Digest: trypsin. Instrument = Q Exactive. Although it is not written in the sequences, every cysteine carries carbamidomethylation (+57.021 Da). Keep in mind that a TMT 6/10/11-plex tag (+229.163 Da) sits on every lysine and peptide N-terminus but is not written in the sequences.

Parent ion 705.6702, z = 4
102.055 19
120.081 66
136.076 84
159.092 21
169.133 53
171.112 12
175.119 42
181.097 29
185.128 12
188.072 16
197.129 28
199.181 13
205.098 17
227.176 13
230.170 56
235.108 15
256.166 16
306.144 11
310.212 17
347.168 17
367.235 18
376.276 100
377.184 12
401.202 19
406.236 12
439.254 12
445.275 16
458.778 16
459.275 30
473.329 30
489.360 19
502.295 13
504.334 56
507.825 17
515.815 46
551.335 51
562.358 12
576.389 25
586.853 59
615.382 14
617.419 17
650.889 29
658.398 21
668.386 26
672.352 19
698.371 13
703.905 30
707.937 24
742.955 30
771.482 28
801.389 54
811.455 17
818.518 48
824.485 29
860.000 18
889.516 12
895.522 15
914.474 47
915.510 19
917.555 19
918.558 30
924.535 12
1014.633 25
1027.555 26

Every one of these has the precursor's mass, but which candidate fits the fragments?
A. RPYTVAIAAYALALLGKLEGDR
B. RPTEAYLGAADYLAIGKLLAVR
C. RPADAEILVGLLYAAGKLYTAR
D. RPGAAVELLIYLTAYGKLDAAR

Answer: A
Series b and y, matched ions: 15 for A, 1 for B, 1 for C and 1 for D.

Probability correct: 0.98
Peaks accounted for: 102.055 immonium E; 136.076 immonium Y; 175.119 y1; 230.170 intact tag; 256.166 int. AIA; 306.144 int. AAY; 347.168 y3; 377.184 int. AAYA; 459.275 b6²⁺; 502.295 y7²⁺; 515.815 b7²⁺; 551.335 b8²⁺; 586.853 b9²⁺; 615.382 y9²⁺; 650.889 y10²⁺; 668.386 b10²⁺; 703.905 b11²⁺; 742.955 y12²⁺; 824.485 y13²⁺; 860.000 y14²⁺; 895.522 y15²⁺